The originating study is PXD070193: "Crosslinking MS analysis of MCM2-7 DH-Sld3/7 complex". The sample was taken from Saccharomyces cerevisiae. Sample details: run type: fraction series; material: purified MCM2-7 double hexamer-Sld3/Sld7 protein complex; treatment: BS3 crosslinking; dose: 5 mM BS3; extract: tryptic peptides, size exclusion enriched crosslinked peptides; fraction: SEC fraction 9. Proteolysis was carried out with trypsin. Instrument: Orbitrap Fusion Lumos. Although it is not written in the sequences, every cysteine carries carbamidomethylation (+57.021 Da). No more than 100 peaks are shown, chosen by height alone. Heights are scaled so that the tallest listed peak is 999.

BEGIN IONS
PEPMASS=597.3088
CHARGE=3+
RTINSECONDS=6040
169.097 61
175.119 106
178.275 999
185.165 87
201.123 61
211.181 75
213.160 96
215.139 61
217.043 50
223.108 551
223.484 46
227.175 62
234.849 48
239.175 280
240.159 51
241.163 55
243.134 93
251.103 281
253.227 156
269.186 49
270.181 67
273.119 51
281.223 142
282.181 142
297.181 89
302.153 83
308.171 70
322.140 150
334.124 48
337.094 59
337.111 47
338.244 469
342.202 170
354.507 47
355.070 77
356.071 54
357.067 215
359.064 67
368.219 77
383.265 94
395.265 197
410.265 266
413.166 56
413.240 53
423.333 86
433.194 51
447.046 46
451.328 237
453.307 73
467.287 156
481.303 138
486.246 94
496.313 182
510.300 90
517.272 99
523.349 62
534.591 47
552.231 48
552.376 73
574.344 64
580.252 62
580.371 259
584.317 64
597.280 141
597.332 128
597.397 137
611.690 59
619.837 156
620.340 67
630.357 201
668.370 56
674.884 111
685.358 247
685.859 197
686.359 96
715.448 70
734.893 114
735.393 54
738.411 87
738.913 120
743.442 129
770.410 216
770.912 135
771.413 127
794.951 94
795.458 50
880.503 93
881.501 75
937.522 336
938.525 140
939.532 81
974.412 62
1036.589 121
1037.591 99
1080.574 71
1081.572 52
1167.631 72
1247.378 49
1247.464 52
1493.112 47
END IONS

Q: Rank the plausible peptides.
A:
1. SYAVMAMVGHILGLGDR: confident

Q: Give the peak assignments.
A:
y1: 175.12
a2: 223.11
b2: 251.10
y2-NH3: 273.12
int AVM: 302.15
int GHI: 308.17
b3: 322.14
int MAM: 334.12
int VMAM: 433.19
y5: 517.27
y11²⁺: 584.32
y12²⁺: 619.84
y12²⁺ iso1: 620.34
y6: 630.36
y13²⁺: 685.36
y13²⁺ iso1: 685.86
y13²⁺ iso2: 686.36
y14²⁺: 734.89
y14²⁺ iso1: 735.39
y7: 743.44
y15²⁺: 770.41
y15²⁺ iso1: 770.91
y15²⁺ iso2: 771.41
y8: 880.50
y8 iso1: 881.50
y9: 937.52
y9 iso1: 938.53
y9 iso2: 939.53
y10: 1036.59
y10 iso1: 1037.59
y11: 1167.63